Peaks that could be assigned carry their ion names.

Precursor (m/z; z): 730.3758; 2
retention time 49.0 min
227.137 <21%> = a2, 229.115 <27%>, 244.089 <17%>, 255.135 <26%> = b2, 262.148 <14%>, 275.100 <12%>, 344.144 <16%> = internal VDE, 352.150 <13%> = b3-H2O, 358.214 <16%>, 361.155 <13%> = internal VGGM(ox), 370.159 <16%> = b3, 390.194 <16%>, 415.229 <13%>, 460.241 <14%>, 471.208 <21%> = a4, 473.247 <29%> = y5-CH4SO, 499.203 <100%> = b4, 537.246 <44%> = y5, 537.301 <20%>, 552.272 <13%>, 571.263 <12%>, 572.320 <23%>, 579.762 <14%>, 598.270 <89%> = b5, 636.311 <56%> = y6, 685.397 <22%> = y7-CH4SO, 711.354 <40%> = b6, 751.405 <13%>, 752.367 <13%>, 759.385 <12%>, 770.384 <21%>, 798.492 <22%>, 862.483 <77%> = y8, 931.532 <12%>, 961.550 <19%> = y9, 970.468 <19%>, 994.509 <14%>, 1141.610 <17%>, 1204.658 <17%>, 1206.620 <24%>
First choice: (+26)-EVDEVLLVGGM(ox)TR
Match probability: 0.90
Modifications: an acetaldehyde adduct on the N-terminus and oxidation on M11
Error: -1.2 ppm
Share of listed intensity explained: 60%
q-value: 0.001
Stretches of unproven order: E1-V2, G9-R13

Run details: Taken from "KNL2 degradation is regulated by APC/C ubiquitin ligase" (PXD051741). The specimen is from Arabidopsis thaliana. Protease: trypsin. Mass spectrometer used: maXis.